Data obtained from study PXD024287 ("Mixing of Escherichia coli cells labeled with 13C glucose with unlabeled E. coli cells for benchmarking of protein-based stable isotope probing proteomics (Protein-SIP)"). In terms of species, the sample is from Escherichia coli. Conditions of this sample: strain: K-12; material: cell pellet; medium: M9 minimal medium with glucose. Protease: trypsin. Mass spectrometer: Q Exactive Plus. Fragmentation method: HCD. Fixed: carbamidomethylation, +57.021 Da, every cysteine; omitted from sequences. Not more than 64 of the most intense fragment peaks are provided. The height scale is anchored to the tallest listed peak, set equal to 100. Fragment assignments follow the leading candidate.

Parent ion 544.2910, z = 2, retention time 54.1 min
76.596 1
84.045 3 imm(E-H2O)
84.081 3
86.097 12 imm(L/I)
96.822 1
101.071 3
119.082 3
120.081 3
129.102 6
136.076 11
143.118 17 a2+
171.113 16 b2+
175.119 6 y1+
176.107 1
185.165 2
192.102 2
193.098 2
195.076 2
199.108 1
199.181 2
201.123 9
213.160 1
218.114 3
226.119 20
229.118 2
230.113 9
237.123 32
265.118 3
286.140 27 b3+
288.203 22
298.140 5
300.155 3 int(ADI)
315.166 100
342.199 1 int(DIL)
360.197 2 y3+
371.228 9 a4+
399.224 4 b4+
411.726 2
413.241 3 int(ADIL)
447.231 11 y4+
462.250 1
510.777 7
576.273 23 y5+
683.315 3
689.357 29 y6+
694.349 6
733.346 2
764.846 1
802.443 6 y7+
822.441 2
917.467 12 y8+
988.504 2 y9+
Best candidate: VADILESNAR
Confidence in the match: very strong
Modifications: none | Elemental formula: C45H78N14O17 | Calculated mass: 1086.5669 Da | Mass error: +0.5 ppm | Bonds covered: 8 of 9 | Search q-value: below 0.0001 | Precursor neutral mass: 1086.567 Da | Order not fixed by the main ion series: N8-A9